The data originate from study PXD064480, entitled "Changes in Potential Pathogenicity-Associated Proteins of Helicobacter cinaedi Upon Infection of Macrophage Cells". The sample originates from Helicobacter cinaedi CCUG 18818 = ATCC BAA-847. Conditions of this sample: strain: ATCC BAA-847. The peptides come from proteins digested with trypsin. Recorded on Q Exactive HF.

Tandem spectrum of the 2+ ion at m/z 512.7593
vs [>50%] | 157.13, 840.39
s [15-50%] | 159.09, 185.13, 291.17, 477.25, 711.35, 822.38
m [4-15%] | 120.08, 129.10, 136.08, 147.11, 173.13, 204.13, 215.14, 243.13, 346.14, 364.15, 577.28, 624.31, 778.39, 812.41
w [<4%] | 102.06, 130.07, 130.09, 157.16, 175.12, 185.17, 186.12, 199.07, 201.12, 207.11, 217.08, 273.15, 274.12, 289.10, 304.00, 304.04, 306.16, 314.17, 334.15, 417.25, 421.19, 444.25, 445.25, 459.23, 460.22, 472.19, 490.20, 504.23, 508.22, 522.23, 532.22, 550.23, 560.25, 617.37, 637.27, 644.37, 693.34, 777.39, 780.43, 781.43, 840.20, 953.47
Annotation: 147.11 -> y1, 204.13 -> y2, 291.17 -> y3, 477.25 -> y4, 624.31 -> y5, 711.35 -> y6, 840.39 -> y7, 953.47 -> y8, 185.13 -> b2, 314.17 -> b3, 129.10 -> y1-H2O, 130.09 -> y1-NH3, 186.12 -> y2-H2O, 273.15 -> y3-H2O, 459.23 -> y4-H2O, 460.22 -> y4-NH3, 693.34 -> y6-H2O, 822.38 -> y7-H2O, 157.13 -> a2, 199.07 -> int(ES-H2O), 215.14 -> int(LE-CO), 217.08 -> int(ES), 243.13 -> int(LE), 274.12 -> int(WS), 306.16 -> int(FW-CO), 334.15 -> int(FW), 346.14 -> int(ESF-H2O), 364.15 -> int(ESF), 421.19 -> int(SFW), 508.22 -> int(SFWS), 550.23 -> int(ESFW), 102.06 -> immonium E, 120.08 -> immonium F, 159.09 -> immonium W
Candidate sequences:
#1 ALESFWSGK: 0.99
Calculated mass: 1023.5025 Da
Matched intensity: 84%
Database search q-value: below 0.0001
Observed mass: 1023.504 Da
Residues the ladder does not order: none